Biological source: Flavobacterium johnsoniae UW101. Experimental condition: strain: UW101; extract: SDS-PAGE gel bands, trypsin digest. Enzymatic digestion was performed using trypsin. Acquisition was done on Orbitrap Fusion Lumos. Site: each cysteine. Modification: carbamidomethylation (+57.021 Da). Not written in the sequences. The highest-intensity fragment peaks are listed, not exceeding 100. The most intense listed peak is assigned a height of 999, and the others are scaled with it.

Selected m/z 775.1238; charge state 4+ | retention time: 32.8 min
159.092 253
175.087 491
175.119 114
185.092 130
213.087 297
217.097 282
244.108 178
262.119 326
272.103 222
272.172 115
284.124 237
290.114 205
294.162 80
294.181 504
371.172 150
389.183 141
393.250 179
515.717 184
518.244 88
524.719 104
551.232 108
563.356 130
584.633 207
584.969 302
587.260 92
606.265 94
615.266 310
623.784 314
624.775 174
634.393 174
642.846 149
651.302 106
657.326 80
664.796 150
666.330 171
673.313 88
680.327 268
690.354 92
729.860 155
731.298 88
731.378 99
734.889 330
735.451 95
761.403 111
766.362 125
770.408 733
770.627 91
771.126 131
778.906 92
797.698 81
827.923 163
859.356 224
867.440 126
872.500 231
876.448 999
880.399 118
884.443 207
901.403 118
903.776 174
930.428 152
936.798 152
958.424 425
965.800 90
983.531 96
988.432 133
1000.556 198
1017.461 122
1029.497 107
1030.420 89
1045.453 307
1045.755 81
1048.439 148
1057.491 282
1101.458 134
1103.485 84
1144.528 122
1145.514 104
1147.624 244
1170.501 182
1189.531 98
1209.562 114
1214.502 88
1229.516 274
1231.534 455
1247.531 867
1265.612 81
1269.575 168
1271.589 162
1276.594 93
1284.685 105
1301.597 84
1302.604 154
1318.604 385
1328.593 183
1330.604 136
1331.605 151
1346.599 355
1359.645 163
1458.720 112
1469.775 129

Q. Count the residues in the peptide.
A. Residues: 29.

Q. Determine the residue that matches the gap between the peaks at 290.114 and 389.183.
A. Gap 99.069: valine (V), residue mass 99.068.

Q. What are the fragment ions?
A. 294.181 y2+ +FK, 393.250 y3+ +V, 563.356 y5+ +GL, 634.393 y6+ +A, 872.500 y8+ +HT, 1000.556 y9+ +Q, 1147.624 y10+ +F, 1284.685 y11+ +H, 642.846 y11++, 734.889 y13++ +PS, 770.408 y14++ +A, 827.923 y15++ +D, 876.448 y16++ +P, 584.633 y16+++, 903.776 y26+++, 936.798 y27+++ +V, 965.800 y28+++ +S, 290.114 b2+ +W(+15.99)S, 389.183 b3+ +V, 1048.439 b9+, 524.719 b9++, 1247.531 b12+ +AAG, 1346.599 b13+ +V, 983.531 y9-NH3+, 761.403 y14-H2O++, 867.440 y16-H2O++, 272.103 b2-H2O+, 371.172 b3-H2O+, 1030.420 b9-H2O+, 515.717 b9-H2O++, 1101.458 b10-H2O+, 551.232 b10-H2O++, 1229.516 b12-H2O+, 615.266 b12-H2O++, 1328.593 b13-H2O+, 664.796 b13-H2O++, 175.087 a1+, 262.119 a2+, 1318.604 a13+, 770.627 precursor-H2O++++, 185.092 internal PS, 213.087 internal PD, 284.124 internal PDA, 159.092 imm(W), 584.969 y16+++ M+1

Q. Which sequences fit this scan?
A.
- W(+15.99)SVSGDREDAAGVPDAPSHFQHTAGLVFK (0.90)

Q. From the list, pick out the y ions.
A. y2, y3, y5, y6, y8, y9, y10, y11, y13, y14, y15, y16, y26, y27 and y28.